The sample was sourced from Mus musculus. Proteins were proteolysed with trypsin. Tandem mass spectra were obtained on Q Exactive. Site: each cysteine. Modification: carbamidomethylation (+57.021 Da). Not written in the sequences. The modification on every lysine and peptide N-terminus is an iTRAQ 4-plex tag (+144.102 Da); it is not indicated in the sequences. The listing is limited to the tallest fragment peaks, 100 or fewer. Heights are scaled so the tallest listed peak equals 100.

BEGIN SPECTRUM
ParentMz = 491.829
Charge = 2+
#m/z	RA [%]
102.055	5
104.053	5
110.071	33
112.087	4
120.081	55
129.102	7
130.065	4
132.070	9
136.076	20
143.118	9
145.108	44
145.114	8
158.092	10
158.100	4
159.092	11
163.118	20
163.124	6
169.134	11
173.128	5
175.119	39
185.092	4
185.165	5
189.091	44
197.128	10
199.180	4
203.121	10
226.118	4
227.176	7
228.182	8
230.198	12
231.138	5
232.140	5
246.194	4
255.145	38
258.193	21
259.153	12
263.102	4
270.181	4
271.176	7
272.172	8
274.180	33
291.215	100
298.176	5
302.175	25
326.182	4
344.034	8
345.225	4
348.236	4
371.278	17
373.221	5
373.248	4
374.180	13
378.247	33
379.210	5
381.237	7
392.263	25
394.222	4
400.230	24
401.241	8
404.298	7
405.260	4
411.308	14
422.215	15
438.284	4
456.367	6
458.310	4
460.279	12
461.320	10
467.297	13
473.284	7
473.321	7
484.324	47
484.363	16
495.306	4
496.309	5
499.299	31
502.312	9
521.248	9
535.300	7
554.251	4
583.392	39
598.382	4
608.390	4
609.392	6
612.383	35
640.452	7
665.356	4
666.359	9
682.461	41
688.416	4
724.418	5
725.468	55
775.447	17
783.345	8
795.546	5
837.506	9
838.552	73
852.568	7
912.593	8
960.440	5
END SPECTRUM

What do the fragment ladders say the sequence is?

The precursor sits at m/z 491.829 with charge 2+, so the neutral mass is 981.643 Da.

In the y series, reading runs from the C-terminus and begins at water plus a proton (19.018):
y1 175.119: +156.101 = R
y2 272.172: +97.053 = P
y? 400.230: +128.058 = maybe Q, or A + G; order not shown
y? 499.299: +99.069 = V
y? 612.383: +113.084 = L/I
y? 725.468: +113.085 = L/I
The whole peptide (MH+) lies 257.18 above the last y ion, matching L/I with the terminal +144.10

Start at 1.007 (a proton) and follow the b series from the N-terminus:
b1 258.193: +257.186 = L/I with the terminal +144.10
b2 371.278: +113.085 = L/I
b3 484.363: +113.085 = L/I
b? 640.452: +156.089 = maybe R, or G + V; order not shown
MH+ less water exceeds the last b ion by 324.19, corresponding to residues not identified by this step

Between the cleavages of b 640.452 and y 400.230, by the precursor mass: 57.02 = G
Between the cleavages of b 640.452 and y 272.172, by the precursor mass: 71.03 = A

LLLVGAPR is the matched peptide, and its calculated mass is 981.646 Da. The mass differences alone cannot distinguish L from I.

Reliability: 99%
Interpreted peaks:
y1 175.119
y2 272.172
y4 400.230
y5 499.299
y6 612.383
y7 725.468
b1 258.193
b2 371.278
b3 484.363
b5 640.452
y1-NH3 158.092
y2-NH3 255.145
y3-NH3 326.182
a1 230.198
a3 456.367
int(GAP) 226.118
int(LVG) 270.181
imm. R-NH3 112.087
tag ion 145.108